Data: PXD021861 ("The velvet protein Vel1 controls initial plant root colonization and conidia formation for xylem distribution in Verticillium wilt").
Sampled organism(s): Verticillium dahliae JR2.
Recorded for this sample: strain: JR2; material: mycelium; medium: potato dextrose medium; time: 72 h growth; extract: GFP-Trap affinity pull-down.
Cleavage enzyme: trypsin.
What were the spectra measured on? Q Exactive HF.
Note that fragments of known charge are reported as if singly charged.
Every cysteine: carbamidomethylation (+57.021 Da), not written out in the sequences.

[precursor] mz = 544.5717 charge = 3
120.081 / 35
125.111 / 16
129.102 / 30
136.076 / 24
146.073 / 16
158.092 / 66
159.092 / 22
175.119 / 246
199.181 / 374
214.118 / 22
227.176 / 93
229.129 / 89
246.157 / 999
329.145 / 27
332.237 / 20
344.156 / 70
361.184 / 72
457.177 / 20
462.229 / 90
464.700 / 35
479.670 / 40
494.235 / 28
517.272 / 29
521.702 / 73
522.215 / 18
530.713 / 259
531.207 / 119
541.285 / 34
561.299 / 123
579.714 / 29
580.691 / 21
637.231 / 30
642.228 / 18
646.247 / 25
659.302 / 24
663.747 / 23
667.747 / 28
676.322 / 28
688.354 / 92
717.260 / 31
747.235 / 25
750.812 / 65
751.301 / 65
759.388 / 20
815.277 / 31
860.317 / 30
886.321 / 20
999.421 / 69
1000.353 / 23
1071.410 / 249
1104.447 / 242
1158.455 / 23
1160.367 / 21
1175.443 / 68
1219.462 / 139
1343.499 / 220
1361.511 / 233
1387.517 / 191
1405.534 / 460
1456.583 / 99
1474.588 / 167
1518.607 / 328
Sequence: ILADDFGWDVTDAR with a calcium ion in place of two protons (+37.947 Da); the site is not settled
Confidence: fairly confident
Organism: Verticillium dahliae
What each peak is:
120.081  immonium F
158.092  y1-NH3
159.092  immonium W
175.119  y1
199.181  a2
227.176  b2
229.129  y2-NH3
246.157  y2
344.156  y3-NH3
361.184  y3
462.229  y4
561.299  y5
667.747  y11^2
750.812  y13-H2O^2
751.301  y13-NH3^2
1071.410  b9
1104.447  y9
1219.462  y10
1387.517  y12-H2O
1405.534  y12
1518.607  y13